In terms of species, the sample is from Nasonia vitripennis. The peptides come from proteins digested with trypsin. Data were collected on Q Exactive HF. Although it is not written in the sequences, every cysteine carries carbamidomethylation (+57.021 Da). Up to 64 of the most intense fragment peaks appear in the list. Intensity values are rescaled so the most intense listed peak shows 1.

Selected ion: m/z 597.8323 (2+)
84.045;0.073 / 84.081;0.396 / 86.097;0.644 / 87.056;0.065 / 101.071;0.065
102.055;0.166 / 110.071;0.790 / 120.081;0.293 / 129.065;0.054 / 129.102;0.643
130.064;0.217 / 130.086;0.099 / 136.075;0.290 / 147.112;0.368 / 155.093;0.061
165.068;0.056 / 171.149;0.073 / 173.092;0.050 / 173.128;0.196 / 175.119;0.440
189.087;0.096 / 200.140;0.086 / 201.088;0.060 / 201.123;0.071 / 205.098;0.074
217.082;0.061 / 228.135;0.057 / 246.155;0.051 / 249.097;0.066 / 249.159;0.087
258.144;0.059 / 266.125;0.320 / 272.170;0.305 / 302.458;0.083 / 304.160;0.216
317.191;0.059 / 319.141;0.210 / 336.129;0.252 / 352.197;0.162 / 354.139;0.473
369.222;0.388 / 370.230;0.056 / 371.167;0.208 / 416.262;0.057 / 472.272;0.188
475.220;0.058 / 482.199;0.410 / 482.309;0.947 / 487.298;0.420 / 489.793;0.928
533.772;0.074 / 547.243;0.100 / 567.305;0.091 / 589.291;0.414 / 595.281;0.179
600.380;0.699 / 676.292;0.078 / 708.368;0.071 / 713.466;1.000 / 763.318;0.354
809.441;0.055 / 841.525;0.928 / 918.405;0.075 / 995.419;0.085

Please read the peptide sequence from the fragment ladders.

The uncharged mass of the precursor at m/z 597.8323 (2+) is 1193.650 Da.

We read the y series from the C-terminus, starting from water plus a proton (19.018):
y1 175.119: +156.101 = R
y2 246.155: +71.036 = A
y3 317.191: +71.036 = A
y4 416.262: +99.071 = V
y5 487.298: +71.036 = A
y6 600.380: +113.082 = L/I
y7 713.466: +113.086 = L/I
y8 841.525: +128.059 = Q
The last y ion falls 353.13 short of MH+, which corresponds to a stretch of undetermined residues

The b-ion series, read from the N-terminus, with a start of 1.007 (one proton):
b2 217.082: +216.075 = a gap (could be D + T, or E + S, in either order)
b3 354.139: +137.057 = H
b4 482.199: +128.060 = Q
b5 595.281: +113.082 = L/I
b6 708.368: +113.087 = L/I

Together the steps give (216.075 Da)HQLLAVAAR, with each open stretch written as its mass. L = Leu or Ile.

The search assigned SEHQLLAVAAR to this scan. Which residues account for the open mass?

216.075: SE, 216.075 by calculation
The whole peptide comes to 1193.652 Da, against 1193.650 measured.

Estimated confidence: 99%
Fragment ions: 84.045 imm. E-18, 86.097 imm. L/I, 101.071 imm. Q, 102.055 imm. E, 110.071 imm. H, 175.119 y(1), 189.087 a(2), 217.082 b(2), 246.155 y(2), 266.125 HQ internal, 317.191 y(3), 336.129 b(3)-18, 354.139 b(3), 416.262 y(4), 482.199 b(4), 487.298 y(5), 489.793 y(9)^2, 595.281 b(5), 600.380 y(6), 708.368 b(6), 713.466 y(7), 841.525 y(8)
Likely interfering peptide: FGNLSEGADER (2+), giving 205.098 b(2), 304.160 y(2), 319.141 b(3), 547.243 y(5), 676.292 y(6), 763.318 y(7)